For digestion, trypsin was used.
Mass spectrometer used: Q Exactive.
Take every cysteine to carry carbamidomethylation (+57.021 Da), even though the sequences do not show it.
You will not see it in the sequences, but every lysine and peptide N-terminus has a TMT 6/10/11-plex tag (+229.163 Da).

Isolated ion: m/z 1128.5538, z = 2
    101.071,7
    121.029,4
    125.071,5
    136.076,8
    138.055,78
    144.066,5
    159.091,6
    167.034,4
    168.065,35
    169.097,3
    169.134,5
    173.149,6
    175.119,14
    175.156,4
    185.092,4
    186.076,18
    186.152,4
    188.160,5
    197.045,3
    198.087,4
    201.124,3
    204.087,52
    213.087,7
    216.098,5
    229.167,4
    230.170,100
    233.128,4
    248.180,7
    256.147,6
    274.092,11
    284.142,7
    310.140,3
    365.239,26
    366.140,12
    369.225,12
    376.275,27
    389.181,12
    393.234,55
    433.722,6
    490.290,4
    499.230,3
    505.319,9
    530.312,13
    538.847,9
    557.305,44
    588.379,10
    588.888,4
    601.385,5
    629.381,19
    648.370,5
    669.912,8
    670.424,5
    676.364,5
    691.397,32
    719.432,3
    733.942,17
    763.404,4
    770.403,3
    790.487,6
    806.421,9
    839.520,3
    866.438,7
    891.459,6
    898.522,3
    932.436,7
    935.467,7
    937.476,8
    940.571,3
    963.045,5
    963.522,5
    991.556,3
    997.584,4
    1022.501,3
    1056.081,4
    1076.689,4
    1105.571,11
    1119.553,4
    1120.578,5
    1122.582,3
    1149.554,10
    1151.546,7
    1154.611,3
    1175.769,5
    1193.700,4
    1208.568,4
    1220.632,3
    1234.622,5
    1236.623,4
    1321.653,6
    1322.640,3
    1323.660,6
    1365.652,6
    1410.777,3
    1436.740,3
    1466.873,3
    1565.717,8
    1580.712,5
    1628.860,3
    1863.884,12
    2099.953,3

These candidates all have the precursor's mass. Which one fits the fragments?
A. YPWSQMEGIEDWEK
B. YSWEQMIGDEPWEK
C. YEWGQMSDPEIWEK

A; YPWSQMEGIEDWEK. Tally of matched b and y ions: 20 for A, 7 for B and 7 for C.

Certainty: firm, 99%
Explained peaks:
101.07: Imm-Q
136.08: Imm-Y
159.09: Imm-W
230.17: intact tag
365.24: a1
376.28: y1
393.23: b1
490.29: b2
499.23: int(PWSQ)
505.32: y2
648.37: a3
676.36: b3
691.40: y3
763.40: b4
806.42: y4
891.46: b5
932.44: y13^2
935.47: y5
1022.50: b6
1105.57: y7
1119.55: parent-H2O^2
1151.55: b7
1208.57: b8
1234.62: y8
1321.65: b9
1365.65: y9
1565.72: b11
1863.88: y13